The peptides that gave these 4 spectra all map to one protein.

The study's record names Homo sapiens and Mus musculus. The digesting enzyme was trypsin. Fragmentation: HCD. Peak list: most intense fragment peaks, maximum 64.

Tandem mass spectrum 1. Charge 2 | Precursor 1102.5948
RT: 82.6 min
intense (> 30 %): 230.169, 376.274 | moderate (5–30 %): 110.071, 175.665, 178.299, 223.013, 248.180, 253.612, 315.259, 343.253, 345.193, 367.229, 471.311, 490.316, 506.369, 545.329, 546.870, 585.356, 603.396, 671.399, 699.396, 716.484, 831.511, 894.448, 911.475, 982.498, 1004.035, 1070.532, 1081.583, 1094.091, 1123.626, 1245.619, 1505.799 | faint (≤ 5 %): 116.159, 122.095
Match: (+229.16)-LQNNPDAVYEDLINK(+229.16)
How sure: strong, 90%
Interpreted peaks: 230.169 intact tag; 315.259 a1; 343.253 b1; 376.274 y1; 471.311 b2; 490.316 y2; 585.356 b3; 603.396 y3; 671.399 a4; 699.396 b4; 716.484 y4; 831.511 y5; 894.448 b6-17; 911.475 b6; 1081.583 b8; 1094.091 parent-17^2+; 1505.799 y11

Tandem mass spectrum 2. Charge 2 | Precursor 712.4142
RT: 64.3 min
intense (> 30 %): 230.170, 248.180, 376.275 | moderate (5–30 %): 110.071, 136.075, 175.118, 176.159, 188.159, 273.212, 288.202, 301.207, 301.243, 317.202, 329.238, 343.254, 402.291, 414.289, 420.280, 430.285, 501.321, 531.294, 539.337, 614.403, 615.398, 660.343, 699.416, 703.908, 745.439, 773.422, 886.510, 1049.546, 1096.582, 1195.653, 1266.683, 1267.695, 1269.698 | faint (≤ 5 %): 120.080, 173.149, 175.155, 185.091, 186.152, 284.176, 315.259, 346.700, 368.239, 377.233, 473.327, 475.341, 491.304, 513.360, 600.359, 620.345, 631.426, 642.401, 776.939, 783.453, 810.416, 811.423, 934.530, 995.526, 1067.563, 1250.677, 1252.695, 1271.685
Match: (+229.16)-VTALW(+3.99)EDK(+229.16)
How sure: strong, 90%
Interpreted peaks: 230.170 intact tag; 301.243 a1; 329.238 b1; 376.275 y1; 402.291 a2; 430.285 b2; 473.327 a3; 491.304 y2; 501.321 b3; 614.403 b4; 620.345 y3; 810.416 y4

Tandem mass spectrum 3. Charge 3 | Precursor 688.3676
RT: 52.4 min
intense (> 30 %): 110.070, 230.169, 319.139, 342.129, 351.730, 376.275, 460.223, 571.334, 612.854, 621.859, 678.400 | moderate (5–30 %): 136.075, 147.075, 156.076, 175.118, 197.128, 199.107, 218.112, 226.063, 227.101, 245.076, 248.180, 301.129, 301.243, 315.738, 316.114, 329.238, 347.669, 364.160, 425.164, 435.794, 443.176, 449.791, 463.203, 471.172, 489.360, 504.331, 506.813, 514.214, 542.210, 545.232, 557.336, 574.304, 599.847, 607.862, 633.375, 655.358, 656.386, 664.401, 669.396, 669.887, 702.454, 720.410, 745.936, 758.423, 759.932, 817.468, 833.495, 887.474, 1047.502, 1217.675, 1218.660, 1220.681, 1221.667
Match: (+229.16)-K(+229.16)DPVNETLYPEHY
How sure: very strong, 99%
Interpreted peaks: 110.070 imm(H); 136.075 imm(Y); 197.128 int(PV); 199.107 int(PE-28); 227.101 int(PE); 230.169 intact tag; 301.129 y2-18; 319.139 y2; 351.730 b2^2+; 364.160 int(PEH); 449.791 b4^2+; 506.813 b5^2+; 545.232 y4; 571.334 b6^2+; 612.854 b7-18^2+; 621.859 b7^2+; 669.396 b8-18^2+; 669.887 b8-17^2+; 678.400 b8^2+; 702.454 b2; 759.932 b9^2+

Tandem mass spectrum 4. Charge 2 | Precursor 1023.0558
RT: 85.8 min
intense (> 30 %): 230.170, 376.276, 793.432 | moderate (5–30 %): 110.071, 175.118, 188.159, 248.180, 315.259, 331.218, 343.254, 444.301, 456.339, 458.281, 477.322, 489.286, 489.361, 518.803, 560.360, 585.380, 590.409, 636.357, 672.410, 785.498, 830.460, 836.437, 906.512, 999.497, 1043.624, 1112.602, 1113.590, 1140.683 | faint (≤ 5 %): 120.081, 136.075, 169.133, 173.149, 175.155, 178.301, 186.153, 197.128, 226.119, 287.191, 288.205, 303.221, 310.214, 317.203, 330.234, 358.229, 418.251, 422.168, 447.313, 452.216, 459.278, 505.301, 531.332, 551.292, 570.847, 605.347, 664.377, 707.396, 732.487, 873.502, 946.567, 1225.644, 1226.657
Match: (+229.16)-STAFAEYILMEPSK(+229.16)
How sure: very strong, 99%
Interpreted peaks: 120.081 imm(F); 136.075 imm(Y); 230.170 intact tag; 317.203 b1; 376.276 y1; 418.251 b2; 489.286 b3; 560.360 y3; 605.347 y8^2+; 636.357 b4; 707.396 b5; 836.437 b6; 999.497 b7; 1112.602 b8

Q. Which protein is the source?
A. DNA (cytosine-5)-methyltransferase 1 (Dnmt1, P13864, Mus musculus).